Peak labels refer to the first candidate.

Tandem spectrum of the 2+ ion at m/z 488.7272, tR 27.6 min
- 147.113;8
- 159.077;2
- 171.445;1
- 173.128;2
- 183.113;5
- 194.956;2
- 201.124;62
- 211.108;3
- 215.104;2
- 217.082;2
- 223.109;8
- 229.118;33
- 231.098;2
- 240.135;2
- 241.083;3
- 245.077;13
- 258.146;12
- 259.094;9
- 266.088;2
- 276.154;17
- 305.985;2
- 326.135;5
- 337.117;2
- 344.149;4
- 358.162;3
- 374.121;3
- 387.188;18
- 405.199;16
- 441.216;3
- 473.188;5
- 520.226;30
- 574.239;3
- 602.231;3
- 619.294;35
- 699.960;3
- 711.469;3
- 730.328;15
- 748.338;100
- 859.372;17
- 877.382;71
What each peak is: y(1) +K at 147.113; y(2) +E at 276.154; y(3) +E at 405.199; y(4) +D at 520.226; y(5) +V at 619.294; y(6) +E at 748.338; y(7) +E at 877.382; b(2) +VE at 229.118; b(3) +E at 358.162; y(2)-H2O at 258.146; y(3)-H2O at 387.188; y(6)-H2O at 730.328; y(7)-H2O at 859.372; b(2)-H2O at 211.108; a(2) at 201.124; int VD at 215.104; int DE-CO at 217.082; int EE-CO at 231.098; int EE-H2O at 241.083; int DE at 245.077; int EE at 259.094; int EVD-H2O at 326.135; int EVD at 344.149; int DEE at 374.121; int EEVD at 473.188
Potential peptides: {"VEEVDEEK": "confident"}
Error: +0.2 ppm | Matched intensity: 92% | Backbone bonds with an ion: 7 of 7 | Measured neutral mass: 975.440 Da

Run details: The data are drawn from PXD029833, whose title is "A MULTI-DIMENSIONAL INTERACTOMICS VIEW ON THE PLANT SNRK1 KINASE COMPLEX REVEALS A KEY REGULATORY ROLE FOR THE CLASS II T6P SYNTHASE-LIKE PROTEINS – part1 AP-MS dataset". Sample source (organism): Arabidopsis thaliana. For digestion, trypsin was used.